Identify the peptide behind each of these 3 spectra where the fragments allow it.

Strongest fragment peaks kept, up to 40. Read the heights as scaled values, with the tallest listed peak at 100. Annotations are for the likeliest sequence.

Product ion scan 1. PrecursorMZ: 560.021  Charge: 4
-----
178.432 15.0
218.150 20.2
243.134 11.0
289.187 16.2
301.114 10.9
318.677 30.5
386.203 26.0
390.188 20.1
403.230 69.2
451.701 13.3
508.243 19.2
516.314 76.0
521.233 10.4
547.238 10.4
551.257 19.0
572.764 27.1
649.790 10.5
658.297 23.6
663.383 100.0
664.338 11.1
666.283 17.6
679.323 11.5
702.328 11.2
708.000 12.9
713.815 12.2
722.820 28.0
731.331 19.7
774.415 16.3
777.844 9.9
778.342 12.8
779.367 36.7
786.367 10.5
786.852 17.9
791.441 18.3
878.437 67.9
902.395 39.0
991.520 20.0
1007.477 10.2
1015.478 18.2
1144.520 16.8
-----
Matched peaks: no ion series assigned
Top candidate: unidentified

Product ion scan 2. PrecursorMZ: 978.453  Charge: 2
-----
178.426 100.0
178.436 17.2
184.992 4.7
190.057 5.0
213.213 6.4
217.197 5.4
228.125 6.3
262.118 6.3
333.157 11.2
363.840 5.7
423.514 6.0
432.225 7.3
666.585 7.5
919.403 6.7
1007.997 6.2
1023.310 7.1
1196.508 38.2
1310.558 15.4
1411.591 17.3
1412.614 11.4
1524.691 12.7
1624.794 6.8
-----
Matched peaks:
262.118: b2
333.157: b3
432.225: b4
1196.508: y11
1310.558: y12
1411.591: y13
1524.691: y14
Top candidate: FNAVLTNPQGDYDTS[Formyl]TGK
Match confidence: speculative
Lower-ranked matches: FNAVLTNPQGDYDTST[Formyl]GK (speculative); FNAVLTNPQGDYDT[Formyl]STGK (speculative)

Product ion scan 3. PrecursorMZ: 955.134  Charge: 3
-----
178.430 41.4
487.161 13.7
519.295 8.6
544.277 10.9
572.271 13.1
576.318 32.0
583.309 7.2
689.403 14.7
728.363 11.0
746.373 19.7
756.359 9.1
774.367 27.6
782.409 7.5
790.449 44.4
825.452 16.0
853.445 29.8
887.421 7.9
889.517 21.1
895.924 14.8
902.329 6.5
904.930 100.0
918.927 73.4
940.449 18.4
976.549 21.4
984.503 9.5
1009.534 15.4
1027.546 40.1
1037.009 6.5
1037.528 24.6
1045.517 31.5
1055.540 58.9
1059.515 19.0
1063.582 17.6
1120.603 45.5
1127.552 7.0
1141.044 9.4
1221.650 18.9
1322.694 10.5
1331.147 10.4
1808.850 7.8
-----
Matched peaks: no ion series assigned
Top candidate: no confident match

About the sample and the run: Derived from Homo sapiens. Recorded for this sample: material: synovial fluid, immunoprecipitated; clinical group: rheumatoid arthritis. Peptides were produced with trypsin as the protease. Instrument and fragmentation method: Orbitrap Fusion Lumos, HCD.